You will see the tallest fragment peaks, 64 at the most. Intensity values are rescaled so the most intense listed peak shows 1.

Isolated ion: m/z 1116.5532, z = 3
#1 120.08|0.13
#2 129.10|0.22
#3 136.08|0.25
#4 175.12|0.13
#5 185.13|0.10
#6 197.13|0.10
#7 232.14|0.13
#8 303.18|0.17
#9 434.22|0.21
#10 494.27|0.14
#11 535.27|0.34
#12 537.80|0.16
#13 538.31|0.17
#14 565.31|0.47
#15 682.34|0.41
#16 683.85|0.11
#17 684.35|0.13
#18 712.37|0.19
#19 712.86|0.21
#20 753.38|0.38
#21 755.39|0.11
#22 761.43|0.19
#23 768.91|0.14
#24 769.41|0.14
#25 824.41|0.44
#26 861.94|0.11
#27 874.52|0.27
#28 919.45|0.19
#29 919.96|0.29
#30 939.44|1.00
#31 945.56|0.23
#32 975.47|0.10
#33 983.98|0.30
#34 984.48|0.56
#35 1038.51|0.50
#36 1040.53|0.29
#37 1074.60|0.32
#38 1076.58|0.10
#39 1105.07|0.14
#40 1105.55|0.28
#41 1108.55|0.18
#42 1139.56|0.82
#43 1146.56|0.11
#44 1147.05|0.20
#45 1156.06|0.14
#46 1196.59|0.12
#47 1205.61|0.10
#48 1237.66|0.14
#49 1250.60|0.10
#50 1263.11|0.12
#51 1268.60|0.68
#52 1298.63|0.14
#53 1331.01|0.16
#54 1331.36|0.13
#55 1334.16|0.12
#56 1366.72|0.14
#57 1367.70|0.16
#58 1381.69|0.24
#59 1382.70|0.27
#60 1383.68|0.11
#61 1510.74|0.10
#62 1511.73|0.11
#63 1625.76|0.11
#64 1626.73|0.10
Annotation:
m/z 175.12: y1 +R
m/z 232.14: y2 +G
m/z 303.18: y3 +A
m/z 434.22: y4 +M
m/z 535.27: y5 +T
m/z 682.34: y6 +F
m/z 753.38: y7 +A
m/z 824.41: y8 +A
m/z 939.44: y9 +D
m/z 1038.51: y10 +V
m/z 1139.56: y11 +T
m/z 1268.60: y12 +E
m/z 1381.69: y13 +L
m/z 1510.74: y14 +E
m/z 1625.76: y15 +D
m/z 494.27: b4
m/z 565.31: b5 +A
m/z 761.43: b7 +PV
m/z 874.52: b8 +L
m/z 945.56: b9 +A
m/z 1074.60: b10 +E
m/z 537.80: b10++
m/z 1237.66: b11 +Y
m/z 1366.72: b12 +E
m/z 683.85: b12++
m/z 712.37: b13++ +G
m/z 768.91: b14++ +L
m/z 861.94: b16++ +DA
m/z 919.45: b17++ +D
m/z 983.98: b18++ +E
m/z 1040.53: b19++ +L
m/z 1250.60: y12-H2O
m/z 975.47: b18-NH3++
m/z 1146.56: b21-H2O++
m/z 1147.05: b21-NH3++
m/z 1196.59: b22-NH3++
m/z 185.13: IA internal
m/z 197.13: PV internal
m/z 120.08: imm. F
m/z 136.08: imm. Y
m/z 684.35: b12++ isotope
m/z 769.41: b14++ isotope
m/z 919.96: b17++ isotope
m/z 984.48: b18++ isotope
m/z 1382.70: y13 isotope
Sequences that fit:
- KHDIAPVLAEYEGLDADELETVDAAFTMAGR [0.99]
Calculated mass: 3346.6027 Da
Intensity explained: 81%
Bonds covered: 25 of 30
Protein: Lysine--tRNA ligase (lysS, Q729H5)
Protein positions: 40-70
Order taken from the database: K1-I4, P6-V7, D15-A16

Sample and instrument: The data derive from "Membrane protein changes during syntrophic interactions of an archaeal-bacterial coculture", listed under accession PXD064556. The study covers Nitratidesulfovibrio vulgaris str. Hildenborough and Methanococcus maripaludis S2. The sample: material: whole cells; medium: CCMA medium, anaerobic, 37 °C; time: stationary phase. Proteins were cut into peptides with trypsin. Spectra were recorded on Orbitrap Exploris 480 using HCD fragmentation.